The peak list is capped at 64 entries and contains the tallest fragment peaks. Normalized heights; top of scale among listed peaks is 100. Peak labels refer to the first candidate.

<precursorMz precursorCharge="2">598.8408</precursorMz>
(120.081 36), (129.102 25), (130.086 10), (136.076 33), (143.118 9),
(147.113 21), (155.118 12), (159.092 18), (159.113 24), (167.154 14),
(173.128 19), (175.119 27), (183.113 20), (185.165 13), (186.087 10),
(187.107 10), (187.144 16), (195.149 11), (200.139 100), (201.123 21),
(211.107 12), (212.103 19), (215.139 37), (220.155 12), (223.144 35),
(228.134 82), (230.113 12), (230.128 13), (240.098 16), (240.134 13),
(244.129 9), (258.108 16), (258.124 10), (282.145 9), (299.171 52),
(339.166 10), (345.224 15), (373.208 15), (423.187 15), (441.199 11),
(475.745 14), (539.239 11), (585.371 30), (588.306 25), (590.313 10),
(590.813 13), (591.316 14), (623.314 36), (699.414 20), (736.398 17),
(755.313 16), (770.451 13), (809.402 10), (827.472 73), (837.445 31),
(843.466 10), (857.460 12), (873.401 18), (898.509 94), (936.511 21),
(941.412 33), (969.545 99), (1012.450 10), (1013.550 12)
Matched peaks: 173.128 [internal-IS-CO], 175.119 [y(1)], 183.113 [internal-IS-H2O], 186.087 [internal-AN], 200.139 [a(2)], 201.123 [internal-IS], 211.107 [b(2)-NH3], 212.103 [internal-NP], 228.134 [b(2)], 282.145 [b(3)-NH3], 299.171 [b(3)], 585.371 [y(5)], 699.414 [y(6)], 770.451 [y(7)], 827.472 [y(8)], 898.509 [y(9)], 969.545 [y(10)]
Peptide matches:
1. NLAAGANPISLR (almost certain, 99%)
Modifications: none; Molecular formula: C51H89N17O16; Calculated monoisotopic mass: 1195.6673 Da; Cleavages seen: 7 of 11; Measured neutral mass: 1195.667 Da; Order not fixed by the main ion series: N1-L2, P8-L11

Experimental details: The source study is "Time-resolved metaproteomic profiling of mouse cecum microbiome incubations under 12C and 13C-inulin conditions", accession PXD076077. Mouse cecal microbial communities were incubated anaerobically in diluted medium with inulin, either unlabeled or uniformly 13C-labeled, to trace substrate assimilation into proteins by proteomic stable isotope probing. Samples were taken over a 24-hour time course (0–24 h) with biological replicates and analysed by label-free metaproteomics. The enzyme used for digestion was trypsin. The spectra come from Orbitrap Fusion, and fragmentation was by HCD.